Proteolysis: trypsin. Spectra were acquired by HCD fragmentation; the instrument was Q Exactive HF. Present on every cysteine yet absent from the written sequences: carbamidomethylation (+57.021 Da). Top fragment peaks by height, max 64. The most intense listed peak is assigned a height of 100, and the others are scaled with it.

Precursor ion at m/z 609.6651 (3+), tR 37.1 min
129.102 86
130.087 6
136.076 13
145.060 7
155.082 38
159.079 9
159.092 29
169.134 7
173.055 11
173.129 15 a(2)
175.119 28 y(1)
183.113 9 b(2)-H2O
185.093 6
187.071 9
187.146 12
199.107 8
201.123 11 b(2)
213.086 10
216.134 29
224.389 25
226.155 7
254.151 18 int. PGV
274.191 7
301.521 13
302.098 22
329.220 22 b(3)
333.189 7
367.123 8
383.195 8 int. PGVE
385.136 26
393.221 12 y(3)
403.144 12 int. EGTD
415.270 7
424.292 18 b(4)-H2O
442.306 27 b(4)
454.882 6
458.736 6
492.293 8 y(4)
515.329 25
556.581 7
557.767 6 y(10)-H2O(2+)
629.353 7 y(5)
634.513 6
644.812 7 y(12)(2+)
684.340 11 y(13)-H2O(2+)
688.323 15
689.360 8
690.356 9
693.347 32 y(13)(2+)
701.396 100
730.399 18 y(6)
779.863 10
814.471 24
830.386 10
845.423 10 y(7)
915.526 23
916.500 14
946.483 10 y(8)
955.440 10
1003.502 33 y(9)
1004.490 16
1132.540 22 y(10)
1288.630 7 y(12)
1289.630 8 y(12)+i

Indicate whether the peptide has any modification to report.
No modifications to list.

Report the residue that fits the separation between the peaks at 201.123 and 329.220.
The gap equals 128.097 and corresponds to lysine (K), which has a residue mass of 128.095.

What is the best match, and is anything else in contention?
ISKIPGVEGTDTHVAFR
Match confidence: 0.99
Lower-ranked matches: none close

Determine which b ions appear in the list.
b2, b3 and b4.

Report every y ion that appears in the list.
y1, y3, y4, y5, y6, y7, y8, y9, y10, y12 and y13.